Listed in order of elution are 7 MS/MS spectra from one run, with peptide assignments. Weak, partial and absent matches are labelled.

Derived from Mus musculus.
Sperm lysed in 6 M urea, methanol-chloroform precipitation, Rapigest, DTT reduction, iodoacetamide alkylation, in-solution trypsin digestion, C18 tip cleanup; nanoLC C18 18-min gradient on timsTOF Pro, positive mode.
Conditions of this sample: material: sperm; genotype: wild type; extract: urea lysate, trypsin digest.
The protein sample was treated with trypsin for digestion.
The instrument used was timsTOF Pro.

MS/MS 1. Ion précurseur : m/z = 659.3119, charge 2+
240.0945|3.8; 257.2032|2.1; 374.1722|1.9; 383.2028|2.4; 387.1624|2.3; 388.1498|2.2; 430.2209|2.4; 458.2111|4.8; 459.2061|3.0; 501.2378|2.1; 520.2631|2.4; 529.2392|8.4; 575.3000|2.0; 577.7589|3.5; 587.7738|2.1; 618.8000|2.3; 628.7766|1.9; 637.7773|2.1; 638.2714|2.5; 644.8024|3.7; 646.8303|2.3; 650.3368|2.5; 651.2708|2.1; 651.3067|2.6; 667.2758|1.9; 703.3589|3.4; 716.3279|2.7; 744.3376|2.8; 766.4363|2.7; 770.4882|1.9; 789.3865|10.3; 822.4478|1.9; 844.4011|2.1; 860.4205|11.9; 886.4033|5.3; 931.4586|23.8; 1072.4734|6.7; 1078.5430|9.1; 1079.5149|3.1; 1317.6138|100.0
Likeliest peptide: QE[-18.0106]FAASQAAADAR - 0.90
Modified residues: dehydration on E2
Precursor error: -1.3 ppm
Neutral mass: 1316.609 Da
Order not fixed by the main ion series: Q1-E2, S6-Q7, A10-D11, A12-R13
Annotation: {"b2": 240.09, "b3": 387.16, "b4": 458.21, "b5": 529.24, "b7": 744.34, "y8": 789.39, "y9": 860.42, "b9": 886.40, "y10": 931.46, "b11": 1072.47, "y11": 1078.54, "prec": 1317.61}

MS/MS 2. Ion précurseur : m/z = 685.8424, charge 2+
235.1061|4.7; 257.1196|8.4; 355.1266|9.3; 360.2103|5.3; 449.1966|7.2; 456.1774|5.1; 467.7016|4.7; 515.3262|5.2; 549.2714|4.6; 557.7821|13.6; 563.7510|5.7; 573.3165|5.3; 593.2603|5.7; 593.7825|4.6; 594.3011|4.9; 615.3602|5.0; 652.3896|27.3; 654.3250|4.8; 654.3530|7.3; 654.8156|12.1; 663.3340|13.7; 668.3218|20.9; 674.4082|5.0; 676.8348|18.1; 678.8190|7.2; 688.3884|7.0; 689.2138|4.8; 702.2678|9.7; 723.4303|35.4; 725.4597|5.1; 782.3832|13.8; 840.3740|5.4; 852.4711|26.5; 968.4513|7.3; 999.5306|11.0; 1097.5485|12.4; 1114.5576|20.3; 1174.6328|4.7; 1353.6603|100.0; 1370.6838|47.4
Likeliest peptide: [+57.0215]-QADFEAHNILR - 0.55
Neutral mass: 1369.670 Da
Annotation: {"b2": 257.12, "b3-NH3": 355.13, "y4": 515.33, "y9-NH3++": 549.27, "y9++": 557.78, "y5": 652.39, "prec-H2O++": 676.83, "b6-NH3": 702.27, "y6": 723.43, "y7": 852.47, "y8": 999.53, "y9-NH3": 1097.55, "y9": 1114.56}

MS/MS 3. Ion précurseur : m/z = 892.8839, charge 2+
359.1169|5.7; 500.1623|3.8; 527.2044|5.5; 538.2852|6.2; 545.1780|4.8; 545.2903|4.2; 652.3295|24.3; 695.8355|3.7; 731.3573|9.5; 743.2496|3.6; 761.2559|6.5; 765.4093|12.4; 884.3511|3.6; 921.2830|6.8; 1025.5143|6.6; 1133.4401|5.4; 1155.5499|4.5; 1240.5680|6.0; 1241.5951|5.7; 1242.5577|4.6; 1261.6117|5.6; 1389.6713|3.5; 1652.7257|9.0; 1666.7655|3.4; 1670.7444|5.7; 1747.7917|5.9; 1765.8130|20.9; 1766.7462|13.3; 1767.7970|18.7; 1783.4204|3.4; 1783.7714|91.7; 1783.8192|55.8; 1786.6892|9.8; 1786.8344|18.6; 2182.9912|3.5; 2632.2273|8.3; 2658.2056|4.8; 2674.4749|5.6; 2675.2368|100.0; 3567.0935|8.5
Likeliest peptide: [+57.0215]-GEDGESEC[+57.0215]VINYVEK - 0.80
Neutral mass: 1783.753 Da
Annotation: {"b3": 359.12, "y4": 538.29, "b5": 545.18, "y5": 652.33, "b7-H2O": 743.25, "b7": 761.26, "y6": 765.41, "b8": 921.28, "b10": 1133.44, "y10": 1240.57, "y14-H2O": 1652.73, "y14": 1670.74}

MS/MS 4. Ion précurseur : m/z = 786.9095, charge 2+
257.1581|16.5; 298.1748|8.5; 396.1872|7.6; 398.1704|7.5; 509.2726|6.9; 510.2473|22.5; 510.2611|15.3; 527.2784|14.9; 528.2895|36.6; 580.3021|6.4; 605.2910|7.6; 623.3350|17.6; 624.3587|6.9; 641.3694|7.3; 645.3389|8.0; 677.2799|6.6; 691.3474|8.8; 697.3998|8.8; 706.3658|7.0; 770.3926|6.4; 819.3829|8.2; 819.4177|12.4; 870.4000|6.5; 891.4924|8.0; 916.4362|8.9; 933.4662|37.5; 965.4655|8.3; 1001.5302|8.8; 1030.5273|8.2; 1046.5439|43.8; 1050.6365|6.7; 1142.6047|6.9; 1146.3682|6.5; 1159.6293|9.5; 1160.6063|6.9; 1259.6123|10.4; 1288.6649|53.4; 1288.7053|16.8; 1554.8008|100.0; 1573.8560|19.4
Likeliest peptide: unassigned
Neutral mass: 1571.804 Da

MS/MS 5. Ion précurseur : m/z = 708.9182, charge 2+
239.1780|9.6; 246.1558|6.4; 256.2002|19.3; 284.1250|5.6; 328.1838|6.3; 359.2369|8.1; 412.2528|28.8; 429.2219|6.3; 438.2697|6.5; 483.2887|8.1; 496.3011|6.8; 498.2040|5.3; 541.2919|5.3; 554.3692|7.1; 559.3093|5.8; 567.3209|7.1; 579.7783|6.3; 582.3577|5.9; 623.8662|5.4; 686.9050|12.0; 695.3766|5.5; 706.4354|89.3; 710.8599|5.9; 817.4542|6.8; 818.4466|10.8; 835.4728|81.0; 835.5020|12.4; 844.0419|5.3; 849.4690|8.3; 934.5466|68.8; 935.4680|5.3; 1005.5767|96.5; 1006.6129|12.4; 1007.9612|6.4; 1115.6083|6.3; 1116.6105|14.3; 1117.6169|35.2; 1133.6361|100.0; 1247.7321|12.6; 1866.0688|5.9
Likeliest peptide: [+57.0215]-LLQAVEPIHLAR - 0.80
Neutral mass: 1415.822 Da
Annotation: {"y2": 246.16, "a2": 256.20, "y3": 359.24, "b3": 412.25, "b4": 483.29, "y4": 496.30, "y10++": 567.32, "b5": 582.36, "y11++": 623.87, "y6": 706.44, "y7-H2O": 817.45, "y7-NH3": 818.45, "y7": 835.47, "y8": 934.55, "y9": 1005.58, "y10-NH3": 1116.61, "y10": 1133.64}

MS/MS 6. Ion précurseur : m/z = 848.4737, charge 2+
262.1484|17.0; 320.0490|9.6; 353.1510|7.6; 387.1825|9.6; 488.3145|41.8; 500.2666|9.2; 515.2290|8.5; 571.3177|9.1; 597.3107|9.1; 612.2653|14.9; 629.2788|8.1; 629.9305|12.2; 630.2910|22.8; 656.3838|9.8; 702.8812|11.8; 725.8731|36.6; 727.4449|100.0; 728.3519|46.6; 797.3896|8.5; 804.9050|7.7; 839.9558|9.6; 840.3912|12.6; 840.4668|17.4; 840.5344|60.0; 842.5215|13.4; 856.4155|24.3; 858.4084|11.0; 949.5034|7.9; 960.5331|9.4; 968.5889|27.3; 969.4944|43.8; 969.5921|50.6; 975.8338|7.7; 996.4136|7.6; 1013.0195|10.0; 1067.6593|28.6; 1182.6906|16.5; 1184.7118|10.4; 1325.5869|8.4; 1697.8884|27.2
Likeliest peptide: [+57.0215]-SLEQNVQLPAALLSR - 0.45; else SLE[+57.0215]QNVQLPAALLSR - 0.20
The peaks do not settle the modification site.
Neutral mass: 1694.933 Da
Annotation under the best match: {"y2": 262.15, "b3": 387.18, "y4": 488.31, "b5-NH3": 612.27, "b5": 629.28, "y7": 727.44, "b6": 728.35, "prec-NH3++": 839.96, "y8": 840.53, "b7": 856.42, "y9": 968.59, "b8": 969.49, "y10": 1067.66}

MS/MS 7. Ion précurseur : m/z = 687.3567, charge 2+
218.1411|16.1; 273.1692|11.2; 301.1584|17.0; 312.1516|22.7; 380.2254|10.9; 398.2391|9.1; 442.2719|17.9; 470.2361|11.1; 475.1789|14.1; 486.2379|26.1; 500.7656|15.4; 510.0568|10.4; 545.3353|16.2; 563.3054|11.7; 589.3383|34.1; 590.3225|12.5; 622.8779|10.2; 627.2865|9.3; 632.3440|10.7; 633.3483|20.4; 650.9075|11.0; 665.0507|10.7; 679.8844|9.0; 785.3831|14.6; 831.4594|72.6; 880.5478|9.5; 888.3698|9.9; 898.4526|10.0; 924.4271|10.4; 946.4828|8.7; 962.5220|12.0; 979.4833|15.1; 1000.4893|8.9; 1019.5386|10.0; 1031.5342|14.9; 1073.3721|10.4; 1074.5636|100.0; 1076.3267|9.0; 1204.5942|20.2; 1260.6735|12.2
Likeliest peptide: [+57.0215]-LEGWELFPTPK - 0.30; else LE[+57.0215]GWELFPTPK - 0.05
The peaks do not settle the modification site.
Neutral mass: 1372.699 Da
Annotation under the best match: {"y4": 442.27, "internal GWEL": 486.24, "y8-NH3++": 500.77, "y5": 589.34, "b6": 785.38, "y7": 831.46, "y9": 1074.56}